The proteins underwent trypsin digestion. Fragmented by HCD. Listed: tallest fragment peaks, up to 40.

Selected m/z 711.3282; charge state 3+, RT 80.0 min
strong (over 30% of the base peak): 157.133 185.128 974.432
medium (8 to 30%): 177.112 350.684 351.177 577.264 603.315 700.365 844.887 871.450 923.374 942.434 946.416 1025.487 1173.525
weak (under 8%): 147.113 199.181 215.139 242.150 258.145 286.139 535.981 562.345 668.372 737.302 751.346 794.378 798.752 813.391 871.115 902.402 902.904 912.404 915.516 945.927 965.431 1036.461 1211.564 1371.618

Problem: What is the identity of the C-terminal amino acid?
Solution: K = lysine.

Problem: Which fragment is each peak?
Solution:
| m/z | ion |
|---|---|
| 147.113 | y1 +K |
| 577.264 | y5 |
| 737.302 | y6 +C[Carbamidomethyl] |
| 923.374 | y7 +W |
| 1036.461 | y8 +I |
| 1173.525 | y9 +H |
| 794.378 | y13++ |
| 844.887 | y14++ +T |
| 902.402 | y15++ +D |
| 945.927 | y16++ +S |
| 974.432 | y17++ +G |
| 185.128 | b2 +AI |
| 242.150 | b3 +G |
| 942.434 | y17-CH4SO++ |
| 965.431 | y17-H2O++ |
| 157.133 | a2 |
| 258.145 | internal-IGS |
| 902.904 | y15++ iso1 |

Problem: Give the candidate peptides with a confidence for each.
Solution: AIGSDTSDIVHIWC[Carbamidomethyl]PEGM[Oxidation]K, probability 0.99

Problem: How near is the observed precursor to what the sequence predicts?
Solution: Theoretical m/z = 711.3311, thus error = -4.1 ppm.

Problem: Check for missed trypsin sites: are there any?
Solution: There are none.

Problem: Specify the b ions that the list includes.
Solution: b2 and b3.